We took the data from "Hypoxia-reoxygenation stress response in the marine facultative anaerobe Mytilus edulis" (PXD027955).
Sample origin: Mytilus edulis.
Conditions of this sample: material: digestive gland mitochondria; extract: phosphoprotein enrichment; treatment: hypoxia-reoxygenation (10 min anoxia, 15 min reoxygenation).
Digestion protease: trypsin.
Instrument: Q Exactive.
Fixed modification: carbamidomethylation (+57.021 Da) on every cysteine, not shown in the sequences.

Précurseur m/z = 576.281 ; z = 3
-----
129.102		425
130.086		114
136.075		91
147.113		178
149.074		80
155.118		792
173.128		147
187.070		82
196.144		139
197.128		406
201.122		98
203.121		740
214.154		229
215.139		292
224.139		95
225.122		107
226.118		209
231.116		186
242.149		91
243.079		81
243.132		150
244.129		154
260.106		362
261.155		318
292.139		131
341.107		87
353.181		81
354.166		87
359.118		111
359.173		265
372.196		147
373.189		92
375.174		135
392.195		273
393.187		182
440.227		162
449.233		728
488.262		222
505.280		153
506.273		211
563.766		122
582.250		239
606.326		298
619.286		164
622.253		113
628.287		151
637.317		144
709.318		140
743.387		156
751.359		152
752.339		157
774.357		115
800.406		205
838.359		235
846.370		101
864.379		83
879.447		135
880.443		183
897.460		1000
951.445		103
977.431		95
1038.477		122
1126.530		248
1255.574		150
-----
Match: VMQLEGGDPGHTIMNK
Assignment confidence: very high, 99%
Other candidates: none
Modified residues: none
Calculated monoisotopic mass: 1725.8178 Da
Matched intensity: 67%
Organism: Mytilus edulis
Neutral mass: 1725.821 Da
Interpreted peaks:
y1-H2O	129.102
y1-NH3	130.086
y1	147.113
internal EG	187.070
internal TI-H2O	197.128
a2	203.121
internal QL-CO	214.154
internal TI	215.139
internal LE-H2O	225.122
b2	231.116
internal QL	242.149
internal LE	243.132
y2-NH3	244.129
internal MQ	260.106
y2	261.155
internal PGH	292.139
internal EGGD	359.118
b3	359.173
y6++	372.196
internal MQL	373.189
y3	392.195
internal PGHT	393.187
y8-H2O++	440.227
y8++	449.233
y4	505.280
internal PGHTI	506.273
y11++	563.766
y5	606.326
y12-H2O++	619.286
y12++	628.287
y6	743.387
y7	800.406
y8-H2O	879.447
y8	897.460
y11	1126.530
y12	1255.574